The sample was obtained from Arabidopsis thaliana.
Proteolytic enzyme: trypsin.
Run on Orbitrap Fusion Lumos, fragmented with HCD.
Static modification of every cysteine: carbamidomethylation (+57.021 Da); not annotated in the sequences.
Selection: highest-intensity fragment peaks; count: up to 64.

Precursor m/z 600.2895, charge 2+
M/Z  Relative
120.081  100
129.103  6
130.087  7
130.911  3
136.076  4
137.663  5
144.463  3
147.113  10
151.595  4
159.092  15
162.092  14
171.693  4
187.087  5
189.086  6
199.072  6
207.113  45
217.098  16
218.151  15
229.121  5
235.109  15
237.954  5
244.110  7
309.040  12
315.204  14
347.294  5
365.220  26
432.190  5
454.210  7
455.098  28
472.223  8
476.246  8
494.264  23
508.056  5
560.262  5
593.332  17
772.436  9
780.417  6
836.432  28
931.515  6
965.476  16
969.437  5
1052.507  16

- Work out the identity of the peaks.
  y1+ = 147.113; y2+ = 218.151; y3+ = 365.220; y4+ = 494.264; y5+ = 593.332; y7+ = 836.432; y8+ = 965.476; y9+ = 1052.507; b2+ = 235.109; y1-H2O+ = 129.103; y1-NH3+ = 130.087; b2-H2O+ = 217.098; a2+ = 207.113; internal VE = 229.121; internal GW = 244.110; internal EGWV = 472.223; Imm-F = 120.081; Imm-W = 159.092

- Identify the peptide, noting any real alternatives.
  * FSEGWVEFAK | 0.99

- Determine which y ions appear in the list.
  y1, y2, y3, y4, y5, y7, y8 and y9.

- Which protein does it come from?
  (thale cress) hypothetical protein (AT9943_LOCUS13796, A0A7G2ERR2), residues 202 to 211; number of other genes with the same peptide: 3.

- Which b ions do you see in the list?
  b2.